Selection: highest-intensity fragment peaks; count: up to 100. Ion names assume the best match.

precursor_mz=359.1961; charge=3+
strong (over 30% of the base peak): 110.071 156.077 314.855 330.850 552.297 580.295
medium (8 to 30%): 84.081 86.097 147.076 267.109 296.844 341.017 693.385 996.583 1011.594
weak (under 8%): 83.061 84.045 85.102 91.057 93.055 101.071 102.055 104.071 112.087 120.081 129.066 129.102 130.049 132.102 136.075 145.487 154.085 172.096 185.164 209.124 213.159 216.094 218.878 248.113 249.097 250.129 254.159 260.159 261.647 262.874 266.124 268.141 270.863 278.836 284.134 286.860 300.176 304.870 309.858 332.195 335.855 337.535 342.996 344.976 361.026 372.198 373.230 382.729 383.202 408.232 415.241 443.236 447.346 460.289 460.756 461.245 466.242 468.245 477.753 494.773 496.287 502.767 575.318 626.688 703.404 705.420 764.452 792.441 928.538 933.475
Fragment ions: 156.077 is y1 +H | 284.134 is y2 +Q | 383.202 is y3 +V | 496.287 is y4 +L | 494.773 is y8^2 | 216.094 is b2 +SQ | 372.198 is b3 +R | 443.236 is b4 +A | 580.295 is b5 +H | 693.385 is b6 +L | 792.441 is b7 +V | 460.756 is b8^2 +Q | 266.124 is y2-18 | 267.109 is y2-17 | 415.241 is a4 | 552.297 is a5 | 764.452 is a7 | 84.045 is immonium Q-17 | 86.097 is immonium L/I | 101.071 is immonium Q | 110.071 is immonium H | 112.087 is immonium R-17
ID: SQRAHLVQH, probability 0.99
Monoisotopic mass: 1074.5683 Da
Mass error: -1.7 ppm
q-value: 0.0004
Taxon: Homo sapiens
Measured neutral mass: 1074.566 Da
Order taken from the database: none

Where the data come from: Sample origin: Homo sapiens. The sample: extract: MHC class I immunoprecipitated peptides. Protease treatment was omitted before the peptides were measured. MS instrument: orbitrap.